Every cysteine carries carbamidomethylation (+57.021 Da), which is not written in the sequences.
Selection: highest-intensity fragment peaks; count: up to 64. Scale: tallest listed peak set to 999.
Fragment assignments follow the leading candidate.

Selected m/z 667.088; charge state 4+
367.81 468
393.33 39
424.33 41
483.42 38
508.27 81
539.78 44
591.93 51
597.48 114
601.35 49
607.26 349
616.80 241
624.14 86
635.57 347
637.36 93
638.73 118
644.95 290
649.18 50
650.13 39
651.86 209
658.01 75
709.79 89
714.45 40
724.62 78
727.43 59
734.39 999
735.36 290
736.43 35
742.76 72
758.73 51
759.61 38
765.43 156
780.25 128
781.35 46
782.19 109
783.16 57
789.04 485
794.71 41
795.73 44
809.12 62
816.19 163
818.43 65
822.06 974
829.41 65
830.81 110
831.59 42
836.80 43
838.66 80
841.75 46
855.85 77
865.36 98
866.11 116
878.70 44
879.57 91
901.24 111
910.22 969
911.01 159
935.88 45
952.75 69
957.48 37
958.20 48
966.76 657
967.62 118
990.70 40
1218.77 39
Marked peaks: y3 (393.33), y4 (508.27), y5 (637.36), y6 (734.39), y6²⁺ (367.81), y7²⁺ (424.33), y12²⁺ (724.62), y14²⁺ (838.66), y16²⁺ (952.75), y16³⁺ (635.57), y19³⁺ (765.43), y20³⁺ (789.04), y21³⁺ (822.06), b9 (990.70), b11 (1218.77), b16²⁺ (910.22), b16³⁺ (607.26), b17²⁺ (966.76), b17³⁺ (644.95), b16-H2O²⁺ (901.24), y13²⁺ or b21³⁺ (782.19), y6+i (735.36)
Peptide: TTVANFKDILDGKYDHIPEDAFR (near certain)
Elemental formula: C120H181N31O38; Calculated mass: 2664.3184 Da; Share of listed intensity explained: 68%; Backbone bonds with an ion: 11 of 22; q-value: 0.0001; Protein match: ATP synthase subunit beta (atpD, A6QIU7); Protein's organism: Staphylococcus aureus; Precursor neutral mass: 2664.323 Da; Order not fixed by the main ion series: N5-K7, D8-I9, L10-D11, G12-H16, A21-R23

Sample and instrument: The sample material stems from Staphylococcus aureus subsp. aureus str. Newman. Digested with trypsin. Precursor fragmentation: CID. Fragment masses are of low resolution, good to about 0.5 m/z.